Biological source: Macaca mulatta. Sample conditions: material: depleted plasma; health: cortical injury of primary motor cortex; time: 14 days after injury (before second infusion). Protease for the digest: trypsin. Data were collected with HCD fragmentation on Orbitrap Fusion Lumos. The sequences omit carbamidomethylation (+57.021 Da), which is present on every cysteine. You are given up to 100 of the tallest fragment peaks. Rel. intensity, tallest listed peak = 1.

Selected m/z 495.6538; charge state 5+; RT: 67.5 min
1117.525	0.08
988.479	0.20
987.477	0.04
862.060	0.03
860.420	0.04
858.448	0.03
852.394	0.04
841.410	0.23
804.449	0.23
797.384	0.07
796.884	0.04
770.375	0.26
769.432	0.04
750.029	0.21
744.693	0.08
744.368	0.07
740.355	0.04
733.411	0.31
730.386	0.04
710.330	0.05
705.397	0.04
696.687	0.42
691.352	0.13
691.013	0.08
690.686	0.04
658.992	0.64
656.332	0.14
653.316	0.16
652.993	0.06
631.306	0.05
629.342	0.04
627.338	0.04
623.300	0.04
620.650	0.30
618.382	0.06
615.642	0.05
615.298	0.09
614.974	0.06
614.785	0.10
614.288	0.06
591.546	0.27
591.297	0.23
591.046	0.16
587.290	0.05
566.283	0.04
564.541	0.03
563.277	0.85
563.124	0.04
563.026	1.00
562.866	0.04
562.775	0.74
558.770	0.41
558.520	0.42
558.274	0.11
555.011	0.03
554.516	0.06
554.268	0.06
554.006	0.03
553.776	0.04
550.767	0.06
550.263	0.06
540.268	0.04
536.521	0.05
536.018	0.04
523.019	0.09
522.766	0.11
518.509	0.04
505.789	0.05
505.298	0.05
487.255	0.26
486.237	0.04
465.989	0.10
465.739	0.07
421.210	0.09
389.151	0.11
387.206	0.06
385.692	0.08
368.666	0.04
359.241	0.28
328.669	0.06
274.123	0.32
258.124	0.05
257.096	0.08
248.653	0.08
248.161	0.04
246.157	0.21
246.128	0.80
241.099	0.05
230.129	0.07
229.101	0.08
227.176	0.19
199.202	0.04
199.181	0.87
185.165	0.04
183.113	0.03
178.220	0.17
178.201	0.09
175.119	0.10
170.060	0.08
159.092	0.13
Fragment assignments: 175.119 = y1 +R, 246.157 = y2 +A, 359.241 = y3 +L, 248.653 = y4++ +H, 656.332 = y5 +C, 328.669 = y5++, 770.375 = y6 +N, 385.692 = y6++, 841.410 = y7 +A, 421.210 = y7++, 988.479 = y8 +F, 1117.525 = y9 +E, 623.300 = y10++ +Q, 858.448 = y14++, 620.650 = y16+++ +GS, 658.992 = y17+++ +D, 696.687 = y18+++ +L, 750.029 = y19+++ +C, 227.176 = b2 +LL, 387.206 = b3 +C, 550.263 = y9-H2O++, 614.288 = y10-H2O++, 614.785 = y10-NH3++, 199.181 = a2, 389.151 = internal CLD, 550.767 = y9-H2O++ M+1
ID: LLCLDGSRKSVQEFANCHLAR
Assignment confidence: 99%
Mods: only the fixed ones; Molecular formula: C104H172N34O32S2; Error: +0.3 ppm; Explained intensity: 34%; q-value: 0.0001
Likely also present: WADLSGITK (2+, m/z 495.77): 248.161 = y2, 258.124 = b2, 486.237 = b4, 505.298 = y5, 618.382 = y6, 733.411 = y7, 804.449 = y8